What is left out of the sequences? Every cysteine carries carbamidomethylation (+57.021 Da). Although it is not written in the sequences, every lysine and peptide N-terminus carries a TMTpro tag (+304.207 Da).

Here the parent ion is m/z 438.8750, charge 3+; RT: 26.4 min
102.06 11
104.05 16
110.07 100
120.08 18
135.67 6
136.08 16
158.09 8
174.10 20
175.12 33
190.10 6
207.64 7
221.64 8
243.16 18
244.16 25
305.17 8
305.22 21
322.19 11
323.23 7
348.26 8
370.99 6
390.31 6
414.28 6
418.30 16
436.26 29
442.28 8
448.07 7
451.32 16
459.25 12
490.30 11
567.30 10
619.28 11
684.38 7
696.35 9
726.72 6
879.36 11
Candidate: MMECHFR
ID confidence: secure, 99%
Lower-ranked matches: none
Modified residues: only the fixed ones
Matched intensity: 58%
Protein: Mitochondrial tRNA-specific 2-thiouridylase 1 (Trmu, Q9DAT5)
Protein positions: 326-332
Annotation:
102.06 11 E immonium
104.05 16 M immonium
110.07 100 H immonium
120.08 18 F immonium
135.67 6 n/a
136.08 16 n/a
158.09 8 y1-NH3
174.10 20 n/a
175.12 33 y1
190.10 6 n/a
207.64 7 n/a
221.64 8 n/a
243.16 18 n/a
244.16 25 n/a
305.17 8 n/a
305.22 21 intact tag
322.19 11 y2
323.23 7 n/a
348.26 8 n/a
370.99 6 n/a
390.31 6 n/a
414.28 6 n/a
418.30 16 n/a
436.26 29 b1
442.28 8 n/a
448.07 7 n/a
451.32 16 n/a
459.25 12 y3
490.30 11 n/a
567.30 10 b2
619.28 11 y4
684.38 7 n/a
696.35 9 b3
726.72 6 n/a
879.36 11 y6

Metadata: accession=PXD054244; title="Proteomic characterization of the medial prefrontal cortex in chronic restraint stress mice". The sample comes from Mus musculus. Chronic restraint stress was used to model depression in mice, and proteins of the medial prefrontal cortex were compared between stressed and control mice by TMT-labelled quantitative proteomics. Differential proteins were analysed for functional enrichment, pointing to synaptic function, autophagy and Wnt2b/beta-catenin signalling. The sample: material: medial prefrontal cortex. Proteolysis: trypsin. Instrument for these spectra: Orbitrap Fusion Lumos.